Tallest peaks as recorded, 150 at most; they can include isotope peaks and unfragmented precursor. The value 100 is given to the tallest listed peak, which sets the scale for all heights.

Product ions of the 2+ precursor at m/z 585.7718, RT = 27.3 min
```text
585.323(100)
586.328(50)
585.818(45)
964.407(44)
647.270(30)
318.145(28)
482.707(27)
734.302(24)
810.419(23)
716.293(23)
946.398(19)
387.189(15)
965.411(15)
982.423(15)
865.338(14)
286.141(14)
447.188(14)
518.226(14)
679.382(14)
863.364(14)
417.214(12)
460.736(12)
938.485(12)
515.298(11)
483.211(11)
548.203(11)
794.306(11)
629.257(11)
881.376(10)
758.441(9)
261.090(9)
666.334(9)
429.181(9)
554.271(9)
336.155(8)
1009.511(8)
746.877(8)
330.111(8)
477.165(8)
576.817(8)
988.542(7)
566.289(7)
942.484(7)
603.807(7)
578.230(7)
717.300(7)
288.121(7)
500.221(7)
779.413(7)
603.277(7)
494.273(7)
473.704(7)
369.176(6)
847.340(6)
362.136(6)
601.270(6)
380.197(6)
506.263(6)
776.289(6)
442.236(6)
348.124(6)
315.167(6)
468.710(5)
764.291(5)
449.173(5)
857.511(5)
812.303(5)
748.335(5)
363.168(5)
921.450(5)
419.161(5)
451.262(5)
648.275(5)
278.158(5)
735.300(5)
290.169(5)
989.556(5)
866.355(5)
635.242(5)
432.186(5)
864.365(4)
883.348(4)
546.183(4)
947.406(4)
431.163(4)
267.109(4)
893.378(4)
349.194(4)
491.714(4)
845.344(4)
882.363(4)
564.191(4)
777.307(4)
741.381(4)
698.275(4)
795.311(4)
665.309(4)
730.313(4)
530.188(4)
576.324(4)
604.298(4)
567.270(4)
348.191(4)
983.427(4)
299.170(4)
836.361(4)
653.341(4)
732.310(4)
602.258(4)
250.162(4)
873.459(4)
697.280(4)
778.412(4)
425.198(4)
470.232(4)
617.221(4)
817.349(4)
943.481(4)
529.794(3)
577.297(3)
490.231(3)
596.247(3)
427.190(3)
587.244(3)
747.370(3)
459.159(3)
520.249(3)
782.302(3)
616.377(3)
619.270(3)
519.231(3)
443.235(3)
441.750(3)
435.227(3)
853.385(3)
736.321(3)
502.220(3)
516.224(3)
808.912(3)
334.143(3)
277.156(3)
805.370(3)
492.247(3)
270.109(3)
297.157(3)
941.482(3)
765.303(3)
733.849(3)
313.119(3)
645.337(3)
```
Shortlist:
- VADTMESFTVA [99%]
Formula: C50H79N11O19S
Explained intensity: 31%
Cleavages seen: 7 of 10
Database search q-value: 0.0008
Observed mass: 1169.529 Da
Termini: one end was not made by the enzyme
Fragment ions: 270.109 [int. ADT-H2O], 286.141 [b3], 288.121 [int. ADT], 290.169 [y3], 318.145 [int. SFT-H2O], 330.111 [int. DTM-H2O], 336.155 [int. SFT], 348.124 [int. DTM], 348.191 [int. FTV], 362.136 [int. TME], 369.176 [b4-H2O], 387.189 [b4], 419.161 [int. ADTM], 435.227 [int. SFTV], 449.173 [int. TMES], 477.165 [int. DTME], 490.231 [a5], 500.221 [b5-H2O], 506.263 [y5-H2O], 518.226 [b5], 519.231 [b5 isotope], 629.257 [b6-H2O], 647.270 [b6], 648.275 [b6 isotope], 716.293 [b7-H2O], 717.300 [b7-H2O isotope], 734.302 [b7], 735.300 [b7 isotope], 863.364 [b8-H2O], 864.365 [b8-H2O isotope], 881.376 [b8], 964.407 [b9-H2O], 965.411 [b9-H2O isotope], 982.423 [b9], 983.427 [b9 isotope]

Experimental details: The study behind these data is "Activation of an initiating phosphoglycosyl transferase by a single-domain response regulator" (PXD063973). This sample is of Myxococcus xanthus DK 1622 origin. Sample conditions: strain: DK1622 background; material: cells. Proteins were digested with trypsin. Data were collected with HCD fragmentation on Orbitrap Exploris 480.